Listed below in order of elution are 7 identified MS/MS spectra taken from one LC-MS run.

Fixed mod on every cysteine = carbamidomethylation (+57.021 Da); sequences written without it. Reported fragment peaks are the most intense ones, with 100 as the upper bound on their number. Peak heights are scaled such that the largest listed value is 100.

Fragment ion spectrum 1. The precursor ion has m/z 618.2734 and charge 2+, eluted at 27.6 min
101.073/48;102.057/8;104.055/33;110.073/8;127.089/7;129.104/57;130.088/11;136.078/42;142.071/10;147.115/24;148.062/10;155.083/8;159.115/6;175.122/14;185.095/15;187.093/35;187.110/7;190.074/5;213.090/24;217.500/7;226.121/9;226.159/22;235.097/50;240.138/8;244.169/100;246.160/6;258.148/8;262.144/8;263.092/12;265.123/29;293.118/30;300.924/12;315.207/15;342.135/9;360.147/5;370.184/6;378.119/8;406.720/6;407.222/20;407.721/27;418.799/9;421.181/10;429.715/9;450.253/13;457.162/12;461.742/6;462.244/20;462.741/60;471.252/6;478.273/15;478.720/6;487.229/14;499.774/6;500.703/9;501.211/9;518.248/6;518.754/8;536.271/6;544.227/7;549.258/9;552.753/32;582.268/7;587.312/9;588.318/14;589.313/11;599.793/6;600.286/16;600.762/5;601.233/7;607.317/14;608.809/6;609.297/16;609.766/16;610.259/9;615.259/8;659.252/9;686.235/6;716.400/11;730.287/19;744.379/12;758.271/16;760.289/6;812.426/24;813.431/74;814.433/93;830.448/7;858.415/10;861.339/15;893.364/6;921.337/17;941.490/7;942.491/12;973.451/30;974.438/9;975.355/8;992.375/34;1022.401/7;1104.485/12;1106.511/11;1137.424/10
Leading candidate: MMDNHEYAPK
ID confidence: near certain
Calculated monoisotopic mass: 1234.5111 Da | Precursor error: +17.1 ppm | Residues the ladder does not order: none
Fragment ions: y2 = 244.17; y1-H2O = 129.10; a2 = 235.10; Y immonium = 136.08; b8 = 992.38; M immonium = 104.06; y9^2+ = 552.75; y8 = 973.45; y1 = 147.12; y2-H2O = 226.16; b7 = 921.34; b6 = 758.27; y4 = 478.27; y3 = 315.21; y5 = 607.32; y8^2+ = 487.23; b2 = 263.09; y6 = 744.38; y9 = 1104.49; y1-NH3 = 130.09; y5-H2O = 589.31; y7 = 858.42; y7^2+ = 429.72; b8-NH3 = 975.36; E immonium = 102.06; H immonium = 110.07; b3 = 378.12; internal-NHEY = 544.23; y8-NH3^2+ = 478.72

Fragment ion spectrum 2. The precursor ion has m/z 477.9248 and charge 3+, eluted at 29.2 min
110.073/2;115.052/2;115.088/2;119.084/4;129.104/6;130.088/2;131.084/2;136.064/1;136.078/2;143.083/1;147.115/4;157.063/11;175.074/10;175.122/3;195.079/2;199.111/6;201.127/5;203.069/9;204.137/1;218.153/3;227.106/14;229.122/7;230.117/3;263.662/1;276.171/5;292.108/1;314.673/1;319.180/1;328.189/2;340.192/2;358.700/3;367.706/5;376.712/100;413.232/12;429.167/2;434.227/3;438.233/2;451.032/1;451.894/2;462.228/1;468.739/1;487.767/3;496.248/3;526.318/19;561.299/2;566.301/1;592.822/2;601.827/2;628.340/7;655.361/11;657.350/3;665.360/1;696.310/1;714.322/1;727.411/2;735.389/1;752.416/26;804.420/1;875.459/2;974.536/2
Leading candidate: IDLAIVDWMMPK
ID confidence: very likely
Calculated monoisotopic mass: 1430.7302 Da | Precursor error: +15.6 ppm | Residues the ladder does not order: I1-D2, L3-A4, V6-P11
Fragment ions: b5 = 526.32; b4 = 413.23; b2 = 229.12; a2 = 201.13; y1 = 147.12; y1-NH3 = 130.09

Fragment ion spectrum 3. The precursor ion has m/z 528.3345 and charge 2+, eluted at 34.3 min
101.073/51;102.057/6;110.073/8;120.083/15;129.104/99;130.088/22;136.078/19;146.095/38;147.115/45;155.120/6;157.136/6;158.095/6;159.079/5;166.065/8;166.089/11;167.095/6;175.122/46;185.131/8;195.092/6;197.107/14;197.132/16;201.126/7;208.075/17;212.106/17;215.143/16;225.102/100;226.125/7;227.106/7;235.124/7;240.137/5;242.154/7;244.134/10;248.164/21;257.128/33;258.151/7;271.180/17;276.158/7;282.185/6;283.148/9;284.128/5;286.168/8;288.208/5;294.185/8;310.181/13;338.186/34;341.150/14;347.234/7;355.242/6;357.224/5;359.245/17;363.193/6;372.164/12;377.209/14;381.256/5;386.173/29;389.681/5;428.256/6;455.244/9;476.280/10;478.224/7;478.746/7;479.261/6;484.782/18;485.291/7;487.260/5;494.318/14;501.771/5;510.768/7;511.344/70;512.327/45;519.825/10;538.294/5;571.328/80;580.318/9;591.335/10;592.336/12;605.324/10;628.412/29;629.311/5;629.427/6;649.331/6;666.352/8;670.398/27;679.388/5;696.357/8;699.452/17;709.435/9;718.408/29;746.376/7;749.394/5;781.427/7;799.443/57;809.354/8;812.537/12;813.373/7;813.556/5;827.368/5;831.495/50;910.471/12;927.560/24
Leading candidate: KDIAPALVTK
ID confidence: very likely
Calculated monoisotopic mass: 1054.6386 Da | Precursor error: +15.0 ppm | Residues the ladder does not order: P5-L7
Fragment ions: y1-H2O = 129.10; y1 = 147.12; y6 = 628.41; y9 = 927.56; y1-NH3 = 130.09; y2 = 248.16; y7 = 699.45; y8 = 812.54; b2 = 244.13; precursor-NH3^2+ = 519.83; b7 = 709.44; b2-H2O = 226.13; y3 = 347.23; b2-NH3 = 227.11; b4 = 428.26

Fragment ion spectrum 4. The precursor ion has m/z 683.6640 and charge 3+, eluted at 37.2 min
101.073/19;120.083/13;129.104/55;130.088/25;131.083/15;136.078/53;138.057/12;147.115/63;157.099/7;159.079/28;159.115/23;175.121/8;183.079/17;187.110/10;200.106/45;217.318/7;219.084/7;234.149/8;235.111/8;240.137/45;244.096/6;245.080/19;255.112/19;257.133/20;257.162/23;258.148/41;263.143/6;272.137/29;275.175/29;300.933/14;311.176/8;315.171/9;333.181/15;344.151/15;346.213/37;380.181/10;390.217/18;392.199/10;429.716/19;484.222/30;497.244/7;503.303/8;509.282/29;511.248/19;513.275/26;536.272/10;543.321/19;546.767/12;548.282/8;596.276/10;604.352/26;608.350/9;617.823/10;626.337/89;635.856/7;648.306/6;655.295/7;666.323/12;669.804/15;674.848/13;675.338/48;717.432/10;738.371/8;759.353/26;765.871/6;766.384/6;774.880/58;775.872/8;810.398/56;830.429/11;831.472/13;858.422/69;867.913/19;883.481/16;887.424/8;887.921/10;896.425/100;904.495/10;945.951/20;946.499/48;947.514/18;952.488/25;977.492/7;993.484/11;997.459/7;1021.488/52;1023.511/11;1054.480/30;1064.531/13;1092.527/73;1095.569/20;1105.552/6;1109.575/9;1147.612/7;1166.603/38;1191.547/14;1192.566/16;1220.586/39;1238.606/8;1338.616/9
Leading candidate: ASVGDAPIFHGSGSTETSNSK
ID confidence: near certain
Calculated monoisotopic mass: 2047.9447 Da | Precursor error: +12.4 ppm | Residues the ladder does not order: A1-S2, P7-I8, S12-E16, T17-N19
Fragment ions: y18^2+ = 896.43; y1 = 147.12; y15^2+ = 774.88; y16^2+ = 810.40; y1-H2O = 129.10; b3-H2O = 240.14; b3 = 258.15; y11 = 1054.48; b2 = 159.08; y1-NH3 = 130.09; y19^2+ = 945.95; y17^2+ = 867.91; a2 = 131.08; y13^2+ = 669.80; y12 = 1191.55; F immonium = 120.08; y18-H2O^2+ 13C = 887.92; y12^2+ = 596.28; y5 = 536.27; y13 = 1338.62; b4 = 315.17; y18-H2O^2+ = 887.42; y2 = 234.15; y10 = 997.46; b10-H2O = 977.49; y15-H2O^2+ = 765.87; internal-GDA = 244.10
Likely also present: DRPDFQVYAQK/2 at m/z 683.85, with b2 = 272.14; y2 = 275.18; y3 = 346.21; b4 = 484.22; y4 = 509.28; y5 = 608.35; b6 = 759.35; b7 = 858.42; y7 = 883.48; b8 = 1021.49; b9 = 1092.53; y9 = 1095.57; b10 = 1220.59

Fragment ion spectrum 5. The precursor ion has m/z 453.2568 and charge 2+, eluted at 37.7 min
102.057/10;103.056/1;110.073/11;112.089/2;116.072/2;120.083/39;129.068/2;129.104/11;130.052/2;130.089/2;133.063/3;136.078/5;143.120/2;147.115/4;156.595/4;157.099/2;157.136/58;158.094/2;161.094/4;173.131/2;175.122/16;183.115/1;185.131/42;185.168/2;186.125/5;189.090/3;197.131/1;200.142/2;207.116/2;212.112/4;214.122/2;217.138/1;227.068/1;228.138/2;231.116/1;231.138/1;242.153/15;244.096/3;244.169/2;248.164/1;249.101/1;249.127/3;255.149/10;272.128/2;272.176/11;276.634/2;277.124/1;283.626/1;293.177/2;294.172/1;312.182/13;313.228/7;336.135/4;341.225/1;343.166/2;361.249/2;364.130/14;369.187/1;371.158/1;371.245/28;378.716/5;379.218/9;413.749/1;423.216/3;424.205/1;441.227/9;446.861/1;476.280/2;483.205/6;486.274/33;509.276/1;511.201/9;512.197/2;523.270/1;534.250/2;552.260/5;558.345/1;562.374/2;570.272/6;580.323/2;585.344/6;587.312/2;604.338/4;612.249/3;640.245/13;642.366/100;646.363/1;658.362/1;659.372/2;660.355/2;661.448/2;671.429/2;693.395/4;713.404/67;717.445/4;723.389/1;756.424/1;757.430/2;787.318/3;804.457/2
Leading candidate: TSIQDLTK
ID confidence: very likely
Calculated monoisotopic mass: 904.4866 Da | Precursor error: +13.8 ppm | Residues the ladder does not order: none
Fragment ions: y1-H2O = 129.10; a2 = 161.09; y5 = 604.34; y1 = 147.12; b2 = 189.09; y7 = 804.46; y1-NH3 = 130.09; y3 = 361.25; y5-NH3 = 587.31; y4 = 476.28; y2 = 248.16; y2-NH3 = 231.14

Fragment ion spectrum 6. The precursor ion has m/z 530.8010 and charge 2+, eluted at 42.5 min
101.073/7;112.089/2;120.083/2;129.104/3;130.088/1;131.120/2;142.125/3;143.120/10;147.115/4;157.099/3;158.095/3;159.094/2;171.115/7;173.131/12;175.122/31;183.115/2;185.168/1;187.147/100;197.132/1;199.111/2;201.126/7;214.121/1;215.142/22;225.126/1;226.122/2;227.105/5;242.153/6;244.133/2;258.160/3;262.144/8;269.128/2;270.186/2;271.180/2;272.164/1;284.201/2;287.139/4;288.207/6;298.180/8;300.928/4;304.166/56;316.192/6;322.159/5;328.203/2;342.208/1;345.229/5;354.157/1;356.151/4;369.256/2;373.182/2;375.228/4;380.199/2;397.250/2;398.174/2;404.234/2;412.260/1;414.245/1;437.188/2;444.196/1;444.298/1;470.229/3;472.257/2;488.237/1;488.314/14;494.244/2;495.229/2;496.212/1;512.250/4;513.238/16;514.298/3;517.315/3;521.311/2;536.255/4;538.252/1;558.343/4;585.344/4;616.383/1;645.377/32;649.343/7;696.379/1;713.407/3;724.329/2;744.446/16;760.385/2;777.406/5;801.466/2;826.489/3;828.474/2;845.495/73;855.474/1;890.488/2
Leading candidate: AVIQIVDM(ox)R
ID confidence: very likely
Calculated monoisotopic mass: 1059.5747 Da | Precursor error: +12.0 ppm | Residues the ladder does not order: A1-V2
Fragment ions: y1 = 175.12; a2 = 143.12; Q immonium = 101.07; b2 = 171.12; y5 = 649.34; y2 = 322.16; y6 = 777.41; y4 = 536.26; y5-CH4SO = 585.34; y6-CH4SO = 713.41; y2-CH4SO = 258.16; y7-CH4SO = 826.49; y1-NH3 = 158.10; y6-H2O^2+ = 380.20; y7 = 890.49; y4-CH4SO = 472.26; y3 = 437.19; b3 = 284.20; R-NH3 immonium = 112.09; b4 = 412.26
Likely also present: TITVSNVGLR/2 at m/z 530.32, with b2 = 215.14; y2 = 288.21; b3 = 316.19; y3 = 345.23; y4 = 444.30; y5 = 558.34; y6 = 645.38; y7 = 744.45; y8 = 845.50

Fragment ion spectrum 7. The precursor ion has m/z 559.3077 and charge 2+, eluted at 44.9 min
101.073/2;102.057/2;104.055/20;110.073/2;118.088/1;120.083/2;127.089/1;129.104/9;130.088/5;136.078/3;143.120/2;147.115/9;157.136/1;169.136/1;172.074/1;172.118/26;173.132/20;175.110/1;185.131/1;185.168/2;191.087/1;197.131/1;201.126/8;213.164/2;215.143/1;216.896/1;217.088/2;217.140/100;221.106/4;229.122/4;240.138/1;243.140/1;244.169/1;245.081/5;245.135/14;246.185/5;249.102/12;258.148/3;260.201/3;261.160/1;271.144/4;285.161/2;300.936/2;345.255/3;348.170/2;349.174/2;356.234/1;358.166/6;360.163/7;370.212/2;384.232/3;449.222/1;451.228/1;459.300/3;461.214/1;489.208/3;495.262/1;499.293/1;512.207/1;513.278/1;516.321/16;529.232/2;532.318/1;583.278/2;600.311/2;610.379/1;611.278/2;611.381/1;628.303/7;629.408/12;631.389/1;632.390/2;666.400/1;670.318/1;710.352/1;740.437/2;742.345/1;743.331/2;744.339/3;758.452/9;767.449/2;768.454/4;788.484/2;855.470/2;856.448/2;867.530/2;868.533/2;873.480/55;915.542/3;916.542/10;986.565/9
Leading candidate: MIDEIGNVVK
ID confidence: near certain
Calculated monoisotopic mass: 1116.5849 Da | Precursor error: +14.3 ppm | Residues the ladder does not order: none
Fragment ions: a2 = 217.14; y8 = 873.48; M immonium = 104.06; y5 = 516.32; b2 = 245.14; y6 = 629.41; y1 = 147.12; y9 = 986.57; y1-H2O = 129.10; y7 = 758.45; internal-ID-CO = 201.13; b3 = 360.16; internal-IDE = 358.17; internal-DE = 245.08; y1-NH3 = 130.09; y2 = 246.19; internal-GNV = 271.14; internal-ID = 229.12; b4 = 489.21; y3 = 345.26; y4 = 459.30; internal-IGNV = 384.23; y8-NH3 = 856.45; internal-IGN = 285.16; y7-H2O = 740.44; internal-GNVV = 370.21; E immonium = 102.06; y8-H2O = 855.47; internal-GN = 172.07; y5-NH3 = 499.29; a4 = 461.21

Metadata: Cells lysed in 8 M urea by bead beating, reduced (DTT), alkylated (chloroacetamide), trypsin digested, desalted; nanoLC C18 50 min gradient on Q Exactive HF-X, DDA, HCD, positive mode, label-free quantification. Sample conditions: material: bacterial cells; medium: meat simulation medium; time: exponential growth phase. The digestion used trypsin. Instrument = Q Exactive HF-X; fragmentation = HCD.